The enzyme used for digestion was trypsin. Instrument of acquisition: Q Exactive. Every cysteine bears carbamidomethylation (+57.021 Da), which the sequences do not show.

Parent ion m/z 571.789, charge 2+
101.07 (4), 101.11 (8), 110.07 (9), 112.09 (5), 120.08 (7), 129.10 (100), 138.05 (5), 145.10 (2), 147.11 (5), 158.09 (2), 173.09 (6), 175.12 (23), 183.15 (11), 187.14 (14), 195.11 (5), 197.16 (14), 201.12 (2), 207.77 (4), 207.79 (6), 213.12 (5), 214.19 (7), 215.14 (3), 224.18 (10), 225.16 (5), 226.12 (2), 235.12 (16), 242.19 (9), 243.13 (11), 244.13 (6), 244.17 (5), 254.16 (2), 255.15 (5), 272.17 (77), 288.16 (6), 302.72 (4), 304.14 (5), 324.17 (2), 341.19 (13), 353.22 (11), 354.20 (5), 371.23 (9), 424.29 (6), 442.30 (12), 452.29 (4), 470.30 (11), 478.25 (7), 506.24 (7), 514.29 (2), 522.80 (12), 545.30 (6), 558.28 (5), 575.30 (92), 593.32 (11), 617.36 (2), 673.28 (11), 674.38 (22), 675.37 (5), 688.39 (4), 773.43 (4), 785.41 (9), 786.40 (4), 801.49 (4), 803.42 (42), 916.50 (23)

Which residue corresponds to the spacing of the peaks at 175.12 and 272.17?
The gap equals 97.05 and corresponds to proline (P), which has a residue mass of 97.05.

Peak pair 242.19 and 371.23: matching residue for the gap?
Gap of 129.04 observed, consistent with residue mass 129.04 for glutamate (E).

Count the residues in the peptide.
9 amino acid residues.

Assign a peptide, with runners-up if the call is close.
KLEVPHS[+79.9663]PR
Estimated probability: 99%
Close rivals: none in contention

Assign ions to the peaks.
y1	175.12
y2	272.17
y5	673.28
b2	242.19
b3	371.23
b4	470.30
y1-NH3	158.09
y2-H2O	254.16
y2-NH3	255.15
y3-H3PO4	341.19
y4-H3PO4	478.25
y5-H3PO4	575.30
y5-H3PO4 2+	288.16
y6-H3PO4	674.38
y7-H3PO4	803.42
y8-H3PO4	916.50
b2-H2O	224.18
b2-NH3	225.16
b3-H2O	353.22
b3-NH3	354.20
b4-H2O	452.29
b7-H3PO4	773.43
a1	101.11
a2	214.19
a4	442.30
precursor-H3PO4 2+	522.80
LE-CO internal	215.14
PH internal	235.12
LE internal	243.13
H immonium	110.07
R-NH3 immonium	112.09

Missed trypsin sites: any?
1, C-terminal to K1.

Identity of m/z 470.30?
The peak at m/z 470.30 is assigned to b4, which represents the first 4 residues (KLEV), charge 1+.

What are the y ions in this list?
y1, y2 and y5.

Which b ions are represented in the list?
b2, b3 and b4.